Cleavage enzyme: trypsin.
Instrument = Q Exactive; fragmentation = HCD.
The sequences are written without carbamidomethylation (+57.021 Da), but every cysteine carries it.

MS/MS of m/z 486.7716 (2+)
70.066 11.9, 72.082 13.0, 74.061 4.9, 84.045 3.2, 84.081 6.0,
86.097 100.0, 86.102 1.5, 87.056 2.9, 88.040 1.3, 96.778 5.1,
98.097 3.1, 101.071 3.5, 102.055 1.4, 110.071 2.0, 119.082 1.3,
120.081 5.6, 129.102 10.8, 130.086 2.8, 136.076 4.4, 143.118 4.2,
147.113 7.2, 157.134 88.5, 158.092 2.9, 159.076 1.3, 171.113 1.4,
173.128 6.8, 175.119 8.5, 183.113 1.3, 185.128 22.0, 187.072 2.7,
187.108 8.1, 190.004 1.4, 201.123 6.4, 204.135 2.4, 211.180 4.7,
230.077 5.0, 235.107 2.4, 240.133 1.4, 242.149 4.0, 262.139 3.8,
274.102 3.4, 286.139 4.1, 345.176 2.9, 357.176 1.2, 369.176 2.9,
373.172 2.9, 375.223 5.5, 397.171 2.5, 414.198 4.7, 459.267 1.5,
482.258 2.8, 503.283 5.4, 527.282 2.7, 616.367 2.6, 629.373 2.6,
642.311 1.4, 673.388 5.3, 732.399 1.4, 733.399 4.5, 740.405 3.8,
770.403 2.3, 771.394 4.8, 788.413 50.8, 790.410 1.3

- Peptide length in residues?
  A total of 9 residues.

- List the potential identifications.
  1) ALN[Deamidated]GIQLDK (prob. 0.99)

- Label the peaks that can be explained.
  84.045 -> immonium Q-NH3 | 84.081 -> immonium K-NH3 | 86.097 -> immonium L/I | 88.040 -> immonium D | 101.071 -> immonium Q | 129.102 -> y1-H2O | 130.086 -> y1-NH3 | 143.118 -> int. GI-CO | 147.113 -> y1 | 157.134 -> a2 | 171.113 -> int. GI | 185.128 -> b2 | 242.149 -> int. IQ | 262.139 -> y2 | 286.139 -> int. LN[Deamidated]G | 357.176 -> b4 | 375.223 -> y3 | 414.198 -> int. N[Deamidated]GIQ | 503.283 -> y4 | 616.367 -> y5 | 673.388 -> y6 | 770.403 -> y7-H2O | 771.394 -> y7-NH3 | 788.413 -> y7

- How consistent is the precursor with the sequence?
  The error is -0.1 ppm relative to the theoretical m/z of 486.7717.

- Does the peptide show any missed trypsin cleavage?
  Count: 0.

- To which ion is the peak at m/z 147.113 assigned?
  m/z 147.113 = y1; the last residue (K), charge 1+.